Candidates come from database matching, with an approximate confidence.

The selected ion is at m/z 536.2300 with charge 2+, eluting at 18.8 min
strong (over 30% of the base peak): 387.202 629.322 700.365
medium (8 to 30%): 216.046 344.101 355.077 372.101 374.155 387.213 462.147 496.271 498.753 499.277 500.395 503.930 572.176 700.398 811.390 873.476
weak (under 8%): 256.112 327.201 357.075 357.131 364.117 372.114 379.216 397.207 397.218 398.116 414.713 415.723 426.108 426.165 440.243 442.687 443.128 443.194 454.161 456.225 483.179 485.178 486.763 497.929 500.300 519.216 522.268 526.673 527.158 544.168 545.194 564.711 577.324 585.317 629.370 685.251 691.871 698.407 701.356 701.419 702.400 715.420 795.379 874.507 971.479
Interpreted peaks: {"387.202": "y(3) +PDR", "629.322": "y(5) +EI", "700.365": "y(6) +A", "414.713": "y(7) 2+ +Q", "372.101": "b(2) +Y(+79.97)Q", "443.128": "b(3) +A", "572.176": "b(4) +E", "685.251": "b(5) +I", "811.390": "y(7)-NH3", "426.108": "b(3)-NH3", "216.046": "a(1)", "344.101": "a(2)"}
Best candidate: Y(+79.97)QAEIPDR
Probability: 99%
Mods: phosphorylation on Y1; Formula: C43H67N12O18P; Explained intensity: 44%; Cleavages seen: 5 of 7; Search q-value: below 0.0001; From protein: Metastasis-associated protein MTA2 (MTA2, O94776); Location: 153-160; Protein's organism: Homo sapiens; Order not fixed by the main ion series: P6-R8

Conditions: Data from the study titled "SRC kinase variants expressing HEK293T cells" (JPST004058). The sample was prepared from Homo sapiens. Sample details: strain: HEK293T; material: cell lysate; extract: TiO2 phosphopeptide enrichment. enzyme=trypsin.